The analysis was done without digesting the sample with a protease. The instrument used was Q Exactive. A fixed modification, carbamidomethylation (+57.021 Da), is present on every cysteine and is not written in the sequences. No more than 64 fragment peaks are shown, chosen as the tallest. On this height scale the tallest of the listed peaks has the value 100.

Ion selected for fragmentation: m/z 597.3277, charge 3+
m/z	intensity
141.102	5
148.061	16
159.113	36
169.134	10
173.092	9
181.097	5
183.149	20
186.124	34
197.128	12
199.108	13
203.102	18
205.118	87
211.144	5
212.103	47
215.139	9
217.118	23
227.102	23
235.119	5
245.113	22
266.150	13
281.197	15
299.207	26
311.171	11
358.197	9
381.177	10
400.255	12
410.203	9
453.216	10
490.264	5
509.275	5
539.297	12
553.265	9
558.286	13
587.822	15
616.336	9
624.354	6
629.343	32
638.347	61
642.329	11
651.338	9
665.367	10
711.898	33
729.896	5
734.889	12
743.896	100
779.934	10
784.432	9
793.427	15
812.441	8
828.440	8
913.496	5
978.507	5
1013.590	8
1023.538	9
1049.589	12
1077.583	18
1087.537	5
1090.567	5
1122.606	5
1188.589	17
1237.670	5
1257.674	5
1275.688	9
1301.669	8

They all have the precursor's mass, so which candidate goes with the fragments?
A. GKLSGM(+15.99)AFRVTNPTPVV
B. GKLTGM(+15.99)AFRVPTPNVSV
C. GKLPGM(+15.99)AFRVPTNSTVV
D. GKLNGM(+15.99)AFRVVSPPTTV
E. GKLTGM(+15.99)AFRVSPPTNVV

B, sequence GKLTGM(+15.99)AFRVPTPNVSV. b and y ions matched to peaks: 2 for A, 12 for B, 2 for C, 3 for D and 7 for E.

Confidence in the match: high
Assigned peaks: 141.10: b3-H2O^2+, 169.13: internal VP-CO, 181.10: internal PT-H2O, 186.12: b2, 197.13: internal VP, 199.11: internal PT, 205.12: y2, 212.10: internal PN, 215.14: internal LT, 281.20: b3-H2O, 299.21: b3, 311.17: internal PNV, 400.26: b4, 410.20: internal PTPN, 509.28: internal PTPNV, 539.30: b10^2+, 587.82: b11^2+, 616.34: y6, 629.34: b12-H2O^2+, 638.35: b12^2+, 734.89: b14-H2O^2+, 743.90: b14^2+, 793.43: b15^2+, 1013.59: b10-CH4SO, 1049.59: a10, 1077.58: b10, 1257.67: b12-H2O, 1275.69: b12